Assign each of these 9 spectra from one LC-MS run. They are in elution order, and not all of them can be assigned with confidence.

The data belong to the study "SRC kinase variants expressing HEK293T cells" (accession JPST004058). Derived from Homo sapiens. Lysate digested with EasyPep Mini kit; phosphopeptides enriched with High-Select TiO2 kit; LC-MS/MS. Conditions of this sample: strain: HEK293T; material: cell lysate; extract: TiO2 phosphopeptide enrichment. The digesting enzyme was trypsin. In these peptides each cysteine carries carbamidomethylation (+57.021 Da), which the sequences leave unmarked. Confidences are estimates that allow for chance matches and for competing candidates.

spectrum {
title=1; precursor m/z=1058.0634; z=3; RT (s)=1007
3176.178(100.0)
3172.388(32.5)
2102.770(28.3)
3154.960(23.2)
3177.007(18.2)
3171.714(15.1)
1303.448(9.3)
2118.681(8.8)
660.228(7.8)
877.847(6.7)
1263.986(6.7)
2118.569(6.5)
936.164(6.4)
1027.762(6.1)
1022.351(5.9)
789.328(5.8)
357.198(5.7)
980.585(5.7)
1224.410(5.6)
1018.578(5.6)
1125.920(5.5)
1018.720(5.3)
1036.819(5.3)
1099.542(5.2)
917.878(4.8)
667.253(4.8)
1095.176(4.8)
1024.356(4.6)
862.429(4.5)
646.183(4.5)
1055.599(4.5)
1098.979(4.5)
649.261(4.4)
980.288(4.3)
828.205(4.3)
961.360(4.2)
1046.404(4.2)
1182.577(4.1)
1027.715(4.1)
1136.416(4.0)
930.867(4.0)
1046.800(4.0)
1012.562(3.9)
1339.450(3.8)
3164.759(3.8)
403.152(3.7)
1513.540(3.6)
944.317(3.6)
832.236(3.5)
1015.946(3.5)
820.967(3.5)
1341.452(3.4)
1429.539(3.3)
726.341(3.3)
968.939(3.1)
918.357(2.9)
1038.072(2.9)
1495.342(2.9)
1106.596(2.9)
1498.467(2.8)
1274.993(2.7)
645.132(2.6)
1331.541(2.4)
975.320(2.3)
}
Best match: SGGNSY(ph)GSGGASYNPGSHGGY(ph)GGGSGGGSSYQGK [0.30] / SGGNSY(ph)GSGGASYNPGSHGGYGGGS(ph)GGGSSYQGK [0.15]
Labelled peaks (first sequence): 1263.99 (y28++); 1125.92 (y24-H2O++); 646.18 (b6); 1339.45 (b14); 403.15 (b5); 1513.54 (b33++); 726.34 (y7); 975.32 (b11)

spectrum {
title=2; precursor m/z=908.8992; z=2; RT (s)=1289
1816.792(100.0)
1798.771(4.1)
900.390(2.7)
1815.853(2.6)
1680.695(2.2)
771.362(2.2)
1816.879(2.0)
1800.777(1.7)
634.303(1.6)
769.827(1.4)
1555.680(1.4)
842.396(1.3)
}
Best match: FNQTY(ph)QLAHGTAEEK [0.80] / FNQT(ph)YQLAHGTAEEK [0.10]
Source protein: Tubulin--tyrosine ligase-like protein 12 (TTLL12, Q14166) | Protein's organism: Homo sapiens
Labelled peaks (first sequence): 1816.79 (parent); 900.39 (parent-NH3++); 771.36 (y7); 634.30 (y6); 769.83 (y13-NH3++); 1555.68 (y13); 842.40 (y8)

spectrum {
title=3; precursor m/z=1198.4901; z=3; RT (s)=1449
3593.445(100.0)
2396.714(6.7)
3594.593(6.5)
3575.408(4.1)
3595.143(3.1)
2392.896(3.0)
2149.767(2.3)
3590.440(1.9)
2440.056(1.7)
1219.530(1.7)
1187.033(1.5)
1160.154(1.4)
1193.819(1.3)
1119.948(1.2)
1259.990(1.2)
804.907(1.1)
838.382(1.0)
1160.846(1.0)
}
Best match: KGNENQDESQTSASSCDETEIQIS(ph)NQEEAER [0.15] / KGNENQDES(ph)QTSASSCDETEIQISNQEEAER [0.10] / KGNENQDESQTSAS(ph)SCDETEIQISNQEEAER [0.10] / KGNENQDESQTS(ph)ASSCDETEIQISNQEEAER [0.10]
Labelled peaks (first sequence): 3593.45 (parent)

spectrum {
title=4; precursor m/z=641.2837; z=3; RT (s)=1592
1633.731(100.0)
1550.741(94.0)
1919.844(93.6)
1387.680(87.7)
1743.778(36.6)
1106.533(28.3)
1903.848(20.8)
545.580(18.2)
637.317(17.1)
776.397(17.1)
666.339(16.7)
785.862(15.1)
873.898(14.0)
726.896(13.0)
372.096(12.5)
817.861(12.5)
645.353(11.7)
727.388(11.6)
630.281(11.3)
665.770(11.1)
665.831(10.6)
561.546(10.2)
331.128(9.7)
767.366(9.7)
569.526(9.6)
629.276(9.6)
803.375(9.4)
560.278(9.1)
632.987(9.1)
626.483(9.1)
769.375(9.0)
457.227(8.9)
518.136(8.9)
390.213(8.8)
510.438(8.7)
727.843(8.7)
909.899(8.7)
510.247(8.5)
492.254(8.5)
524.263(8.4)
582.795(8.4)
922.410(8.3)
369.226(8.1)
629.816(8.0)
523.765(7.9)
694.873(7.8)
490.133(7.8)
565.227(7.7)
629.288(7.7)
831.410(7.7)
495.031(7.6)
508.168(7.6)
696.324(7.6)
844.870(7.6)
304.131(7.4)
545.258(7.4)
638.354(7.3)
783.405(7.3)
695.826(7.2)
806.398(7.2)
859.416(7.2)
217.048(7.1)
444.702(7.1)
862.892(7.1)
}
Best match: Y(ph)QYGGLNSGRPVT(ph)PPR [0.85]
Calculated monoisotopic mass: 1920.8285 Da | Source protein: Serine/threonine-protein phosphatase PP1-beta catalytic subunit (PPP1CB, P62140) | Protein's organism: Homo sapiens
Labelled peaks: 1550.74 (y14); 1387.68 (y13); 637.32 (y11++); 726.90 (y14-H3PO4++); 372.10 (b2); 645.35 (y13-H3PO4++); 665.83 (y12++); 767.37 (y14-NH3++); 518.14 (b3-NH3); 524.26 (y9++ isotope); 369.23 (y3); 523.77 (y9++)

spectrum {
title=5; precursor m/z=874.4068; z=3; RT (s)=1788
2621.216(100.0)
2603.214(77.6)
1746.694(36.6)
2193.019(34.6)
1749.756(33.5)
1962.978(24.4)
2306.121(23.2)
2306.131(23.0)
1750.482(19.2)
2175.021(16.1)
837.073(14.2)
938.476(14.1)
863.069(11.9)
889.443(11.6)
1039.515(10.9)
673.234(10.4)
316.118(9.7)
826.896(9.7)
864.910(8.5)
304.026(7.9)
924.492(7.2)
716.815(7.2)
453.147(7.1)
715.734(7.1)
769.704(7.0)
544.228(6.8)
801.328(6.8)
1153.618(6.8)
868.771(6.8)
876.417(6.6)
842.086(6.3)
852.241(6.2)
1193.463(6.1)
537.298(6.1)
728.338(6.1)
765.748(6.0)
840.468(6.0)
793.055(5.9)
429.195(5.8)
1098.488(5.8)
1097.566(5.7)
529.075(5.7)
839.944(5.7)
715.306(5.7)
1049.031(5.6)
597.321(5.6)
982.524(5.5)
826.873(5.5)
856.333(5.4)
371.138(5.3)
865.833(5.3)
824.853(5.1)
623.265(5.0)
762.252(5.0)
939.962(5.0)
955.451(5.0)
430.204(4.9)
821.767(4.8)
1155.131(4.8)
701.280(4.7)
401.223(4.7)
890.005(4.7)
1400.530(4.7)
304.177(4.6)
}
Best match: EDALDDSVSSSSVHASPLASS(ph)PVRK [0.40] / EDALDDSVSSSSVHAS(ph)PLASSPVRK [0.25] / EDALDDSVSSSSVHASPLAS(ph)SPVRK [0.15]
Labelled peaks (first sequence): 2621.22 (parent); 2193.02 (y21); 1962.98 (y19); 2306.12 (y22); 2175.02 (y21-H2O); 938.48 (y18++); 1039.52 (y20++); 316.12 (b3); 544.23 (b5); 1193.46 (b12); 793.06 (y23+++); 429.20 (b4); 839.94 (y17-H3PO4++); 715.31 (b14++)

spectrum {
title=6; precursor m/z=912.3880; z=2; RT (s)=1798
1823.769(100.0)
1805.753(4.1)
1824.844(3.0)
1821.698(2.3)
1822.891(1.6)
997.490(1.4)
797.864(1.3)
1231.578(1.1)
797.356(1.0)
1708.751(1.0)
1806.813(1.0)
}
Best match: DDGSSMSFY(ph)VRPSPAK [0.45] / DDGSSMSFYVRPS(ph)PAK [0.40]
Source protein: Telomeric repeat-binding factor 2-interacting protein 1 (TERF2IP, Q9NYB0) | Protein's organism: Homo sapiens
Labelled peaks (first sequence): 1823.77 (parent); 997.49 (y8); 797.86 (y14++ isotope); 1231.58 (y10); 797.36 (y14++); 1708.75 (y15)

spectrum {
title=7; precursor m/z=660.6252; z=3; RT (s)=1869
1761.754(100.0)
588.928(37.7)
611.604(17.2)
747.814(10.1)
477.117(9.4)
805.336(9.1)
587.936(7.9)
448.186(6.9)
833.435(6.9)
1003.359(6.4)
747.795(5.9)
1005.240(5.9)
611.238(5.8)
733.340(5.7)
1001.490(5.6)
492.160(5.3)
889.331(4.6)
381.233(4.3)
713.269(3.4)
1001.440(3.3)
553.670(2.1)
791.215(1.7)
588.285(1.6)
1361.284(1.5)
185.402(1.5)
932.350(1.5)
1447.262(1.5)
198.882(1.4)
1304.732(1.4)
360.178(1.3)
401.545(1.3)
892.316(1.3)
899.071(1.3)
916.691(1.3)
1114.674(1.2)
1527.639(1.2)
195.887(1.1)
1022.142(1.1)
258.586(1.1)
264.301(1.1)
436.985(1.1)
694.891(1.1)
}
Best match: FAPGLSCVTY(ph)AGDKEER [0.45] / FAPGLSCVT(ph)YAGDKEER [0.10] / FAPGLS(ph)CVTYAGDKEER [0.05]
Labelled peaks (first sequence): 1761.75 (y15); 611.60 (y16+++); 448.19 (internal SCVT); 747.80 (y12++); 733.34 (b7)

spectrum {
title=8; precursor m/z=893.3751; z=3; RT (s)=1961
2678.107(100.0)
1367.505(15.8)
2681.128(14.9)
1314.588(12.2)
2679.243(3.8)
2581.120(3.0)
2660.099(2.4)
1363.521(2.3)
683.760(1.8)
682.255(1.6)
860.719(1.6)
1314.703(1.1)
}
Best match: RDSFDDRGPSLNPVLDY(ph)DHGS(ph)R [0.20] / RDS(ph)FDDRGPSLNPVLDY(ph)DHGSR [0.10] / RDSFDDRGPS(ph)LNPVLDY(ph)DHGSR [0.10] / RDS(ph)FDDRGPSLNPVLDYDHGS(ph)R [0.10]
Labelled peaks (first sequence): 2678.11 (parent); 860.72 (parent-H3PO4+++)

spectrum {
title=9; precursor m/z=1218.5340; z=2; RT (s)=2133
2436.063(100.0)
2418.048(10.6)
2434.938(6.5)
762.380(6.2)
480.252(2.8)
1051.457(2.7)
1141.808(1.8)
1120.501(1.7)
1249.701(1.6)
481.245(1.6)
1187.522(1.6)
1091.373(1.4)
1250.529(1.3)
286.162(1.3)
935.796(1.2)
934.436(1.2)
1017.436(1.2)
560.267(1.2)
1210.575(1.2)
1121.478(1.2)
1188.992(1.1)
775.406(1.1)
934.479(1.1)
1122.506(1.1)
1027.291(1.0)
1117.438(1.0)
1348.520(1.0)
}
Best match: GATGATTTIY(ph)AVEADGDPNAGFEK [0.75] / GATGATTT(ph)IYAVEADGDPNAGFEK [0.10]
Source protein: Chromodomain-helicase-DNA-binding protein 1 (CHD1, O14646) | Protein's organism: Homo sapiens
Labelled peaks (first sequence): 2436.06 (parent); 762.38 (y7); 480.25 (y4); 1120.50 (y11); 1187.52 (b12); 934.44 (y9); 1017.44 (b10); 560.27 (b7)